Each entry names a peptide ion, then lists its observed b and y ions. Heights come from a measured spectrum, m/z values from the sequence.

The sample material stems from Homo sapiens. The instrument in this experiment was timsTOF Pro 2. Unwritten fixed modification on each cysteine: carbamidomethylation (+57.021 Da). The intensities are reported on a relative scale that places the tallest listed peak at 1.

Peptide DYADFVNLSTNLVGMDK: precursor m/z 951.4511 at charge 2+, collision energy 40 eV
- 450.202 1.000 y4
- 964.477 0.915 y9
- 549.270 0.647 y5
- 279.098 0.641 b2
- 350.135 0.510 b3
- 938.425 0.458 b8
- 1437.741 0.451 y13
- 877.445 0.399 y8
- 776.397 0.353 y7
- 1353.632 0.353 b12
- 1077.561 0.340 y10
- 465.162 0.320 b4
- 1025.457 0.320 b9
- 711.298 0.314 b6
- 612.230 0.301 b5
- 825.341 0.301 b7
- 1452.701 0.274 b13
- 1191.604 0.268 y11
- 393.180 0.255 y3
- 1290.672 0.229 y12
- 662.354 0.157 y6

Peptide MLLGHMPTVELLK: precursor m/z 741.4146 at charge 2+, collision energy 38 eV
- 373.281 1.000 y3
- 683.337 0.756 b6
- 502.324 0.732 y4
- 1109.548 0.698 b10
- 260.197 0.640 y2
- 980.506 0.558 b9
- 1237.697 0.488 y11
- 702.440 0.477 y6
- 1124.613 0.453 y10
- 415.237 0.430 b4
- 799.492 0.430 y7
- 881.437 0.407 b8
- 1335.716 0.360 b12
- 245.132 0.326 b2
- 1067.592 0.291 y9
- 1222.632 0.244 b11
- 930.533 0.233 y8
- 552.296 0.116 b5

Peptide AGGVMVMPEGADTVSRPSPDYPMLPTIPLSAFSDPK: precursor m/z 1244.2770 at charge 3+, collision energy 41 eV
- 285.156 1.000 b4
- 888.966 0.975 y16(2+)
- 646.305 0.777 b7
- 1059.485 0.744 b21(2+)
- 871.914 0.727 b18(2+)
- 636.845 0.719 y12(2+)
- 872.400 0.719 b9
- 1000.459 0.521 b11
- 807.434 0.512 y15(2+)
- 1087.048 0.512 y20(2+)
- 244.166 0.488 y2
- 1108.012 0.488 b22(2+)
- 961.499 0.471 y9
- 1074.583 0.438 y10
- 946.479 0.430 y17(2+)
- 1208.615 0.421 y22(2+)
- 1230.074 0.421 b24(2+)
- 593.293 0.380 y5
- 515.265 0.347 b6
- 1272.683 0.347 y12
- 1543.263 0.314 y29(2+)
- 1608.783 0.083 y30(2+)
- 416.196 0.074 b5
- 1258.149 0.074 y23(2+)

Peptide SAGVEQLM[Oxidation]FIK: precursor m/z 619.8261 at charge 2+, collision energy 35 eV
- 924.486 1.000 y7
- 216.098 0.563 b3
- 444.209 0.424 b5
- 795.443 0.386 y6
- 1023.554 0.380 y8
- 315.166 0.279 b4
- 554.301 0.253 y4
- 685.352 0.222 b7
- 1080.576 0.215 y9
- 572.267 0.165 b6
- 667.385 0.070 y5

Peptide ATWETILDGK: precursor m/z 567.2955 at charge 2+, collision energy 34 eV
- 319.161 1.000 y3
- 545.329 0.410 y5
- 646.377 0.344 y6
- 359.171 0.336 b3
- 432.245 0.320 y4
- 775.420 0.320 y7
- 961.499 0.303 y8

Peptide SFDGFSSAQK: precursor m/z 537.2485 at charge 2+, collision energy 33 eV
- 724.362 1.000 y7
- 839.389 1.000 y8
- 520.273 0.744 y5
- 275.171 0.680 y2
- 433.241 0.539 y4
- 667.341 0.455 y6
- 986.458 0.128 y9

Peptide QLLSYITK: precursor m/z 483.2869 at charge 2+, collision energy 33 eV
- 724.424 1.000 y6
- 361.245 0.714 y3
- 524.308 0.435 y4
- 611.340 0.401 y5
- 837.508 0.361 y7
- 248.160 0.333 y2
- 442.266 0.238 b4
- 819.461 0.177 b7

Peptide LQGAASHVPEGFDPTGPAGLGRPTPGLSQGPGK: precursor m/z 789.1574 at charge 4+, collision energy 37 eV
- 242.150 1.000 b2
- 626.344 0.870 y13(2+)
- 831.400 0.826 b17(2+)
- 1309.617 0.756 b13
- 682.886 0.730 y14(2+)
- 711.397 0.705 y15(2+)
- 524.265 0.696 b11(2+)
- 823.952 0.652 y18(2+)
- 301.187 0.626 y3
- 370.208 0.609 b4
- 746.915 0.591 y16(2+)
- 795.442 0.583 y17(2+)
- 923.003 0.583 y20(2+)
- 358.208 0.548 y4
- 874.476 0.548 y19(2+)
- 1054.050 0.539 y22(2+)
- 655.312 0.478 b13(2+)
- 1082.561 0.443 y23(2+)
- 441.246 0.435 b5
- 840.457 0.409 y9
- 1194.590 0.409 b12
- 764.405 0.400 b8
- 861.458 0.391 b9
- 980.516 0.383 y21(2+)
- 1195.609 0.287 y25(2+)
- 1047.522 0.270 b11
- 1646.897 0.209 y18
- 665.337 0.122 b7

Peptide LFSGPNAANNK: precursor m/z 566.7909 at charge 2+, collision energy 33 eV
- 872.422 1.000 y9
- 872.426 0.911 b9
- 728.369 0.553 y7
- 785.390 0.514 y8
- 517.273 0.480 y5
- 261.156 0.402 y2
- 261.160 0.380 b2
- 348.192 0.357 b3
- 375.199 0.341 y3
- 446.236 0.274 y4
- 1019.490 0.229 y10
- 687.346 0.140 b7
- 631.316 0.134 y6

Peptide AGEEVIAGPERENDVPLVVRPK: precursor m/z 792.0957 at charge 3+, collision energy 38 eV
- 598.404 1.000 y5
- 994.568 0.931 y18(2+)
- 945.034 0.885 y17(2+)
- 808.540 0.782 y7
- 670.341 0.759 b7
- 852.973 0.759 y15(2+)
- 783.873 0.701 b15(2+)
- 711.488 0.689 y6
- 727.362 0.689 b8
- 1059.089 0.678 y19(2+)
- 734.339 0.621 b14(2+)
- 824.462 0.563 y14(2+)
- 599.304 0.540 b6
- 486.219 0.517 b5
- 907.609 0.517 y8
- 888.492 0.379 y16(2+)
- 387.151 0.276 b4

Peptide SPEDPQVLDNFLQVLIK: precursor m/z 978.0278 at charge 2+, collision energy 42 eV
- 373.281 1.000 y3
- 429.162 0.561 b4
- 753.341 0.457 b7
- 860.560 0.401 y7
- 654.273 0.388 b6
- 314.135 0.366 b3
- 526.214 0.271 b5
- 600.408 0.263 y5
- 472.349 0.181 y4
- 1089.630 0.155 y9
- 1526.894 0.155 y13
- 1202.714 0.142 y10
- 713.492 0.138 y6
- 981.452 0.091 b9
- 1242.564 0.091 b11
- 1301.783 0.091 y11
- 1429.841 0.082 y12
- 866.425 0.047 b8
- 1483.706 0.047 b13
- 974.603 0.039 y8

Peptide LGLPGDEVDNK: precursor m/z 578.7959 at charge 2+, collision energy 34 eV
- 1043.500 1.000 y10
- 719.321 0.792 y6
- 873.395 0.764 y8
- 776.342 0.688 y7
- 376.183 0.632 y3
- 475.251 0.509 y4
- 553.298 0.434 b6
- 604.294 0.255 y5
- 261.156 0.245 y2
- 284.197 0.245 b3